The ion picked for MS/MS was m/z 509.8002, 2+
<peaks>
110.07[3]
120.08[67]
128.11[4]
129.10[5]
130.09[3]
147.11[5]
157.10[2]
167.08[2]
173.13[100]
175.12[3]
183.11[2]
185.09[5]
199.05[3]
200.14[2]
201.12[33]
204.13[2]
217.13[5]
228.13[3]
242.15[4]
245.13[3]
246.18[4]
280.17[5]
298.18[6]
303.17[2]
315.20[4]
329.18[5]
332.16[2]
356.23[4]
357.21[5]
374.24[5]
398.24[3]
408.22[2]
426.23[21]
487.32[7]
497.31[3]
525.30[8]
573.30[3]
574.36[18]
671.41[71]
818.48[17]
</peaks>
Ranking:
1. SIFPSLQVK - 99%
PTMs: none
Calculated mass: 1017.5859 Da
Error: -0.0 ppm
Intensity explained: 93%
Bond coverage: 7 of 8
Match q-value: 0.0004
Neutral mass: 1017.586 Da
Peak assignments:
173.13 a2
671.41 y6
120.08 imm. F
201.12 b2
426.23 internal PSLQ
574.36 y5
818.48 y7
525.30 internal PSLQV
487.32 y4
298.18 internal PSL
357.21 y3-NH3
147.11 y1
374.24 y3
129.10 y1-H2O
185.09 internal PS
329.18 internal SLQ
280.17 internal PSL-H2O
217.13 internal FP-CO
246.18 y2
356.23 y3-H2O
242.15 internal LQ
130.09 y1-NH3
245.13 internal FP
228.13 internal QV
157.10 internal PS-CO
167.08 internal PS-H2O
183.11 b2-H2O
332.16 internal FPS
200.14 internal QV-CO

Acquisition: The study's record names Spodoptera frugiperda and Trichoplusia ni. Digestion enzyme: trypsin. Multiply charged fragments may be listed at their singly charged m/z, since the data were charge-deconvoluted.